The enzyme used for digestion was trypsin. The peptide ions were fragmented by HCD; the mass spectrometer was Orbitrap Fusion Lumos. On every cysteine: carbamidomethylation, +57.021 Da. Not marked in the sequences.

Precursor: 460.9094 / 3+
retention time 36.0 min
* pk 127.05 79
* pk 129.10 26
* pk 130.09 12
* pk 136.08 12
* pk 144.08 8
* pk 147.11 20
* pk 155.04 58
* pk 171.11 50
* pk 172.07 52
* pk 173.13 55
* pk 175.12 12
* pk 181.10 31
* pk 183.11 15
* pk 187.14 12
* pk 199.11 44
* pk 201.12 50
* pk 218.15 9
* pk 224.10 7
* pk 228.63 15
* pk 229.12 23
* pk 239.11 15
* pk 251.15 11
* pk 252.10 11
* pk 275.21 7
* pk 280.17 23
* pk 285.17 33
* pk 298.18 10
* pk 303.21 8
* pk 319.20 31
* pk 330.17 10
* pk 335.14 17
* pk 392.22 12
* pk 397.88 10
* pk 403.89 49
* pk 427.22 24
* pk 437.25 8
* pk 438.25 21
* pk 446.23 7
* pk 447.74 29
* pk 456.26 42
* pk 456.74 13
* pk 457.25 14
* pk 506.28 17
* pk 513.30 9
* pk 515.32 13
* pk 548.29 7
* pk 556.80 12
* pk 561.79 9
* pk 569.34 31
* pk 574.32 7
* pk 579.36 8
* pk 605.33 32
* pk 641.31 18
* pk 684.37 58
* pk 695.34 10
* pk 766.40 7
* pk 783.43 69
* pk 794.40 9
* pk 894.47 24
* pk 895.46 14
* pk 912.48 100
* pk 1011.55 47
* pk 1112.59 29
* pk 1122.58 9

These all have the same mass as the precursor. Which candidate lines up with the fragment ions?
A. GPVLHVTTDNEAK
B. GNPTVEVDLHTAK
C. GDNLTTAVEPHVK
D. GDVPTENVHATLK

Best fit: B

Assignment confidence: high
Explained peaks:
147.11 y1
218.15 y2
319.20 y3
456.26 y4
228.63 y4²⁺
569.34 y5
285.17 y5²⁺
684.37 y6
783.43 y7
392.22 y7²⁺
912.48 y8
456.74 y8²⁺
1011.55 y9
506.28 y9²⁺
1112.59 y10
556.80 y10²⁺
605.33 y11²⁺
403.89 y11³⁺
172.07 b2
129.10 y1-H2O
130.09 y1-NH3
201.12 y2-NH3
438.25 y4-H2O
766.40 y7-NH3
894.47 y8-H2O
895.46 y8-NH3
447.74 y8-H2O²⁺
548.29 y10-NH3²⁺
155.04 b2-NH3
252.10 b3-NH3
144.08 a2
171.11 internal-PT-CO
181.10 internal-PT-H2O
199.11 internal-PT
229.12 internal-VE
239.11 internal-HT
251.15 internal-LH
280.17 internal-PTV-H2O
298.18 internal-PTV
330.17 internal-TVE
427.22 internal-PTVE
641.31 internal-PTVEVD